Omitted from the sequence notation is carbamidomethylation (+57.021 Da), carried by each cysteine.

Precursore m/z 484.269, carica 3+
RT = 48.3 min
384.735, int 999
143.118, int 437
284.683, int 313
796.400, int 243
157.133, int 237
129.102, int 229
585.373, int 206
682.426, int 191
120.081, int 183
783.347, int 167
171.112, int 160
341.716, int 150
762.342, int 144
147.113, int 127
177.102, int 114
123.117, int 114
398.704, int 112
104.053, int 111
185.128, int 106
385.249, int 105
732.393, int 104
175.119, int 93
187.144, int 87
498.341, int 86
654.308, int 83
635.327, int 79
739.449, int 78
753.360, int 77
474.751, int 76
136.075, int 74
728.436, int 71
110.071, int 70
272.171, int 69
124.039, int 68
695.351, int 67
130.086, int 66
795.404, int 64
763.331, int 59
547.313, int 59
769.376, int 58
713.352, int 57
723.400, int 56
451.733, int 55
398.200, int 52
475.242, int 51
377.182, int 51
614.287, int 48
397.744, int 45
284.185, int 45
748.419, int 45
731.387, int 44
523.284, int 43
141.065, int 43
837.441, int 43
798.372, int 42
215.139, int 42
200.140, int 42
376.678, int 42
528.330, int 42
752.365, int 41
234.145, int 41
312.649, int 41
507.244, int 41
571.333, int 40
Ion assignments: imm H 110.071, imm F 120.081, y1 175.119, y2 272.171, y5-18^2+ 284.185, b5-17^2+ 312.649, y6^2+ 341.716, b7-17^2+ 376.678, y4 498.341, y5 585.373, y6 682.426, y7 739.449, b7 769.376
First choice: KHNFNAGPSILPR, near certain, 99%
Mods: none | Monoisotopic mass: 1449.7841 Da | Cleavages seen: 6 of 12 | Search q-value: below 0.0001 | Measured neutral mass: 1449.785 Da | Order taken from the database: K1-A6

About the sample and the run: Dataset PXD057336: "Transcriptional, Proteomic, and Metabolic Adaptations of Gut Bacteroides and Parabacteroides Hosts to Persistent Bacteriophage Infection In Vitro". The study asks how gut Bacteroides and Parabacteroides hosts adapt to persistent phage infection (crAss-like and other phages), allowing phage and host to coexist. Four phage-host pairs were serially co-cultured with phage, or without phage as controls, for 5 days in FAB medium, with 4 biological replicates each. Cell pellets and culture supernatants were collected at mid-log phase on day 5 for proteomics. The digest was prepared with trypsin. Instrument and fragmentation method: Orbitrap Exploris 480, HCD.